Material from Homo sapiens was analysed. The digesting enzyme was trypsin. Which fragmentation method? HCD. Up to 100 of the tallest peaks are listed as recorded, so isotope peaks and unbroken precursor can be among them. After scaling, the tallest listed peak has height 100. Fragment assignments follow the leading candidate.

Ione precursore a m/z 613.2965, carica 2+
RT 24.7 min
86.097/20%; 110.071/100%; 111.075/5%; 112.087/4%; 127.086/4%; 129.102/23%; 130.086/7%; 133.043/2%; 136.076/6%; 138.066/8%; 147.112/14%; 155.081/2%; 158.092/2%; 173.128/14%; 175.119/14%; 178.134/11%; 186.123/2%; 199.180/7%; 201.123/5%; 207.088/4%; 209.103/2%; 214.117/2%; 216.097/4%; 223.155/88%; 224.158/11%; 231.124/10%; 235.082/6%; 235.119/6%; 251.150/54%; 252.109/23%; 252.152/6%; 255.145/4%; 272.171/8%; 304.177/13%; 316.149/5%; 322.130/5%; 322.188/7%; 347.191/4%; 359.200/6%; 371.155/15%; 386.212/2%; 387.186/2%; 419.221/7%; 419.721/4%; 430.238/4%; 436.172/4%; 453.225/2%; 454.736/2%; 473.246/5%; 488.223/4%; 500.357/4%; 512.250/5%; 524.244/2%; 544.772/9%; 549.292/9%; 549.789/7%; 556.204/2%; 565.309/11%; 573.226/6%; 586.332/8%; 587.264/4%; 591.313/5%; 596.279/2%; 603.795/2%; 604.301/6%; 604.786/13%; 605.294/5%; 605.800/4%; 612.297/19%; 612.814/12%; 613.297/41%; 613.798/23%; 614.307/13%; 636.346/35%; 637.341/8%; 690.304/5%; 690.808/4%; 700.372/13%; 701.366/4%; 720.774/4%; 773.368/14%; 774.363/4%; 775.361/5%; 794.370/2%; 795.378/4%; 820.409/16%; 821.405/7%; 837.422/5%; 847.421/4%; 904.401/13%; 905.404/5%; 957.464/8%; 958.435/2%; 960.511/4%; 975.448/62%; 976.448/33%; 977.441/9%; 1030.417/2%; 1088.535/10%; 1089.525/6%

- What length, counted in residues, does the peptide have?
  It contains 10 residues.

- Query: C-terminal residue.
  It is arginine (R).

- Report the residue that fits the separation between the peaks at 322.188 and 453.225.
  A gap of 131.037 fits methionine (M), residue mass 131.040.

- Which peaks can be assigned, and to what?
  175.119 = y1, 272.171 = y2, 386.212 = y3, 473.246 = y4, 773.368 = y6, 387.186 = y6^2, 904.401 = y7, 975.448 = y8, 488.223 = y8^2, 1088.535 = y9, 544.772 = y9^2, 251.150 = b2, 322.188 = b3, 453.225 = b4, 158.092 = y1-NH3, 255.145 = y2-NH3, 958.435 = y8-NH3, 304.177 = b3-H2O, 223.155 = a2, 604.301 = precursor-H2O^2, 604.786 = precursor-NH3^2, 613.297 = precursor^2, 86.097 = immonium L/I, 110.071 = immonium H, 112.087 = immonium R-NH3, 136.076 = immonium Y, 111.075 = immonium H iso1, 224.158 = a2 iso1, 252.152 = b2 iso1, 613.798 = precursor^2 iso1, 905.404 = y7 iso1, 976.448 = y8 iso1

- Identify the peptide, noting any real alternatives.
  HIAMHYSNPR
Match probability: 99%

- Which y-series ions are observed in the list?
  y1, y2, y3, y4, y6, y7, y8 and y9.

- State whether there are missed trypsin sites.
  No.